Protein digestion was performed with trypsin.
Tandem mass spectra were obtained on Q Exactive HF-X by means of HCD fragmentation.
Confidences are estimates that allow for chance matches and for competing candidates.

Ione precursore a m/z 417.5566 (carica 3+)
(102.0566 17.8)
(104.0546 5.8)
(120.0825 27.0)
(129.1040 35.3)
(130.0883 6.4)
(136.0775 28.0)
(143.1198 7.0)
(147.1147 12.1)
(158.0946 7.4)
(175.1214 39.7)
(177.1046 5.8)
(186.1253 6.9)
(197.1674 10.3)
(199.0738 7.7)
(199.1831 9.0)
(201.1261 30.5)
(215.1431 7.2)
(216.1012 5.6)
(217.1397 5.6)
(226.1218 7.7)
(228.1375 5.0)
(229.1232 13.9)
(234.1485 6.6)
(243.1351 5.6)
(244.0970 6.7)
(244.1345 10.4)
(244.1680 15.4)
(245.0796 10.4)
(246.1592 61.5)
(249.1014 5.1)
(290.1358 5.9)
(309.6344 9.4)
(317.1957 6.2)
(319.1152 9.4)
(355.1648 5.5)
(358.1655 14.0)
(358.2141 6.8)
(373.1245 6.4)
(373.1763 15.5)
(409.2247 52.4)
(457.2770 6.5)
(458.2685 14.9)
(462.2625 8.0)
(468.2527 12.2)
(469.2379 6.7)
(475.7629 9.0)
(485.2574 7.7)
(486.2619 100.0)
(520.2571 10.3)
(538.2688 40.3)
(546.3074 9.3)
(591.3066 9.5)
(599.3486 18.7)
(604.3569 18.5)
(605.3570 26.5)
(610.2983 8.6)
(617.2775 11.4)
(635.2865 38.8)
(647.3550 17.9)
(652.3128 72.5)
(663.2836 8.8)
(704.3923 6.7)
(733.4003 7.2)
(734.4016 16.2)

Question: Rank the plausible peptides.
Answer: KN[+0.9840]EIINEYAR
Certainty: very high

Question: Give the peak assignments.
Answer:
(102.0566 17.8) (immonium E)
(104.0546 5.8) (unassigned)
(120.0825 27.0) (unassigned)
(129.1040 35.3) (unassigned)
(130.0883 6.4) (unassigned)
(136.0775 28.0) (immonium Y)
(143.1198 7.0) (unassigned)
(147.1147 12.1) (unassigned)
(158.0946 7.4) (y1-NH3+)
(175.1214 39.7) (y1+)
(177.1046 5.8) (unassigned)
(186.1253 6.9) (unassigned)
(197.1674 10.3) (unassigned)
(199.0738 7.7) (unassigned)
(199.1831 9.0) (unassigned)
(201.1261 30.5) (unassigned)
(215.1431 7.2) (internal EI-CO)
(216.1012 5.6) (internal NE-CO)
(217.1397 5.6) (unassigned)
(226.1218 7.7) (b2-H2O+)
(228.1375 5.0) (internal IN)
(229.1232 13.9) (unassigned)
(234.1485 6.6) (unassigned)
(243.1351 5.6) (internal EI)
(244.0970 6.7) (internal NE)
(244.1345 10.4) (b2+)
(244.1680 15.4) (unassigned)
(245.0796 10.4) (internal N[+0.9840]E)
(246.1592 61.5) (y2+)
(249.1014 5.1) (unassigned)
(290.1358 5.9) (unassigned)
(309.6344 9.4) (unassigned)
(317.1957 6.2) (unassigned)
(319.1152 9.4) (unassigned)
(355.1648 5.5) (b3-H2O+)
(358.1655 14.0) (internal N[+0.9840]EI)
(358.2141 6.8) (unassigned)
(373.1245 6.4) (unassigned)
(373.1763 15.5) (b3+)
(409.2247 52.4) (y3+)
(457.2770 6.5) (unassigned)
(458.2685 14.9) (a4+)
(462.2625 8.0) (unassigned)
(468.2527 12.2) (b4-H2O+)
(469.2379 6.7) (b4-NH3+)
(475.7629 9.0) (unassigned)
(485.2574 7.7) (unassigned)
(486.2619 100.0) (b4+)
(520.2571 10.3) (y4-H2O+)
(538.2688 40.3) (y4+)
(546.3074 9.3) (unassigned)
(591.3066 9.5) (unassigned)
(599.3486 18.7) (b5+)
(604.3569 18.5) (unassigned)
(605.3570 26.5) (unassigned)
(610.2983 8.6) (unassigned)
(617.2775 11.4) (unassigned)
(635.2865 38.8) (y5-NH3+)
(647.3550 17.9) (unassigned)
(652.3128 72.5) (y5+)
(663.2836 8.8) (unassigned)
(704.3923 6.7) (unassigned)
(733.4003 7.2) (unassigned)
(734.4016 16.2) (unassigned)

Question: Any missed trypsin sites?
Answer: 1 (after K1).